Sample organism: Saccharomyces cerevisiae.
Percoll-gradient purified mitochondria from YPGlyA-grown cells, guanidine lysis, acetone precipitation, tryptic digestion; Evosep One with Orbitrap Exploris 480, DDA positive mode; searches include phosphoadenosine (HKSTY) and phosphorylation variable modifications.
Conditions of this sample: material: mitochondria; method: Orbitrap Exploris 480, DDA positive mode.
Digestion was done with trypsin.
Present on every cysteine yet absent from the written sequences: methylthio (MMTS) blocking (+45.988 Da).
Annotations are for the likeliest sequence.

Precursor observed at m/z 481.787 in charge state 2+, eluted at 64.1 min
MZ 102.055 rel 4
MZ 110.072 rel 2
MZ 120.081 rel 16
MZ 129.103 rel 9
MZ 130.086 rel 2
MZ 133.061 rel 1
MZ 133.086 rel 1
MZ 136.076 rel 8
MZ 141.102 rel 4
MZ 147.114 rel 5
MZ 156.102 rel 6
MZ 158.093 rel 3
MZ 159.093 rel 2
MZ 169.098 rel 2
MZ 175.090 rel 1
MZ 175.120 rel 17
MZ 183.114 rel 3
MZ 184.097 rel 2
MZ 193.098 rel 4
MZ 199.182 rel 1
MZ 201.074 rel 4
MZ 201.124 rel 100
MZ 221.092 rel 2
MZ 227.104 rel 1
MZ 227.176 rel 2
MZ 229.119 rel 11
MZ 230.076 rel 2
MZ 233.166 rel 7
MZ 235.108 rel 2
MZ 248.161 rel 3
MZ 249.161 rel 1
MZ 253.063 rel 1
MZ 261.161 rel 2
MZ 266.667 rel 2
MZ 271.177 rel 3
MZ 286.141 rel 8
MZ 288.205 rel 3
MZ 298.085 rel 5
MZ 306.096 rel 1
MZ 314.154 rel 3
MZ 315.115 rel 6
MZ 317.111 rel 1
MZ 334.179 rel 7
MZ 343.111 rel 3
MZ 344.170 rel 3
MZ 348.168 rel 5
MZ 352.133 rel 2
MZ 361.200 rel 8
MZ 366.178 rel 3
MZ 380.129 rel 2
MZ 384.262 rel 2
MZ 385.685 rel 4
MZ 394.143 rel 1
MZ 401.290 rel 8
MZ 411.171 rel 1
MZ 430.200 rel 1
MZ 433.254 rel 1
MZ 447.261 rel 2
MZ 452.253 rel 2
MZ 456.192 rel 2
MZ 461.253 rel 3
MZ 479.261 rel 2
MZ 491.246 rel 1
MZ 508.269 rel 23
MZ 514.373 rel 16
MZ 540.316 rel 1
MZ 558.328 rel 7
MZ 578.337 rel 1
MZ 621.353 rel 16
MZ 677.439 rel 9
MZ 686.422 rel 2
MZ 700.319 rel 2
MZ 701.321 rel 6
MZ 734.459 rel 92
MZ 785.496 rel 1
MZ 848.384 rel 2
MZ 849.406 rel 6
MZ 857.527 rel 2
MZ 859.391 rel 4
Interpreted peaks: 136.076 [imm. Y], 158.093 [y1-NH3], 175.120 [y1], 193.098 [int GY-CO], 199.182 [int IL-CO], 201.124 [a2], 221.092 [int GY], 227.176 [int IL], 229.119 [b2], 271.177 [y2-NH3], 286.141 [b3], 288.205 [y2], 334.179 [int IGY], 384.262 [y3-NH3], 401.290 [y3], 447.261 [int IGYI], 514.373 [y4], 677.439 [y5], 734.459 [y6]
Assignment: DIGYILLR
Posterior probability: 99%
Species: Saccharomyces cerevisiae
Stretches of unproven order: D1-I2